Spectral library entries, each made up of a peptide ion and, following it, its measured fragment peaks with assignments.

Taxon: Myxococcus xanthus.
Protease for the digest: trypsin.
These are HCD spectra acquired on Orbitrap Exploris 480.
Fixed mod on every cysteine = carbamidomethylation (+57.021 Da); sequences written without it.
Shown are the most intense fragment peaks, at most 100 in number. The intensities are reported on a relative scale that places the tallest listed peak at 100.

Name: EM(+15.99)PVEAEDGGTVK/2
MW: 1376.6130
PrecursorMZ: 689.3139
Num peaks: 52
259.040 1
259.075 31 b(2)-H2O
272.172 2
277.046 1
277.085 33 b(2)
279.086 1
326.171 15 int(PVE)
347.233 1 y(3)
356.129 2 b(3)-H2O
397.208 4 int(PVEA)
404.252 1 y(4)
427.200 8
430.194 2
445.220 2
455.195 7 b(4)-H2O
460.187 2
461.273 11 y(5)
473.205 2 b(4)
526.251 2 int(PVEAE)
542.271 5 y(11)-H2O²⁺
551.163 1
551.275 65 y(11)²⁺
561.238 1
576.302 8 y(6)
577.297 2
584.242 1 b(5)-H2O
592.793 1 y(12)-CH4SO²⁺
613.337 1
624.797 3 y(12)²⁺
641.275 3 int(PVEAED)
642.255 1
645.303 1
648.313 5
654.293 1
657.316 4 prec-CH4SO²⁺
661.337 2
671.314 4
687.330 2 y(7)-H2O
705.342 10 y(7)
758.359 1 y(8)-H2O
776.379 29 y(8)
838.359 2
856.370 2
887.406 7 y(9)-H2O
905.420 48 y(9)
937.427 3
955.435 2
1004.492 9 y(10)
1065.523 1
1083.537 5 y(11)-H2O
1101.317 2
1101.543 100 y(11)
Estimated confidence: 99%